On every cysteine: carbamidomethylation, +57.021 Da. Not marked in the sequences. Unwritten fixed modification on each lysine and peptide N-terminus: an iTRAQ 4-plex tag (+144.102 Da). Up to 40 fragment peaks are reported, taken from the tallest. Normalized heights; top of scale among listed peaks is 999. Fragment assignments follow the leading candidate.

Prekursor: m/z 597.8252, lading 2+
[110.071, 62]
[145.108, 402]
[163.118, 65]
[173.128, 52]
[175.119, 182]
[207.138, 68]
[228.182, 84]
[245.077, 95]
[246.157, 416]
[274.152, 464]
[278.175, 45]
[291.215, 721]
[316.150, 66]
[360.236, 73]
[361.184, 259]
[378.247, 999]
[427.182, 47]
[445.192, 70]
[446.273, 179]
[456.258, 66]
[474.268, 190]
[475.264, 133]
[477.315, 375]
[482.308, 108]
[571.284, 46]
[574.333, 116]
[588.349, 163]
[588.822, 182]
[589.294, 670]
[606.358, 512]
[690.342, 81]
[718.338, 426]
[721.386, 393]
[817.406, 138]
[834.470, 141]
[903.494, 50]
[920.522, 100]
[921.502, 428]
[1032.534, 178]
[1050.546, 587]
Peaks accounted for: 291.215 y1 | 378.247 y2 | 477.315 y3 | 606.358 y4 | 721.386 y5 | 834.470 y6 | 921.502 y7 | 274.152 b1 | 361.184 b2 | 474.268 b3 | 589.294 b4 | 718.338 b5 | 817.406 b6 | 360.236 y2-H2O | 588.349 y4-H2O | 903.494 y7-H2O | 456.258 b3-H2O | 571.284 b4-H2O | 246.157 a1 | 446.273 a3 | 690.342 a5 | 588.822 precursor-H2O(2+) | 245.077 internal DE | 316.150 internal SLD | 445.192 internal SLDE | 145.108 whole tag
Leading candidate: ESLDEVSK - 99%
Modified residues: only the fixed ones
Chemical formula: C45[13C]6H87N11[15N]2O19
Calculated monoisotopic mass: 1193.6383 Da
Precursor mass error: -2.1 ppm
Intensity explained: 81%
Backbone bonds with an ion: 7 of 7
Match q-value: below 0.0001
Protein match: Mitochondrial import inner membrane translocase subunit TIM44 (Timm44, O35857)
Location: 131-138
Residues the ladder does not order: none

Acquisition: Organism(s): Mus musculus. Experimental condition: material: sperm; itraq mix: Cmtm4 knockout and wild type. The enzyme used for digestion was trypsin. Data were collected on Q Exactive.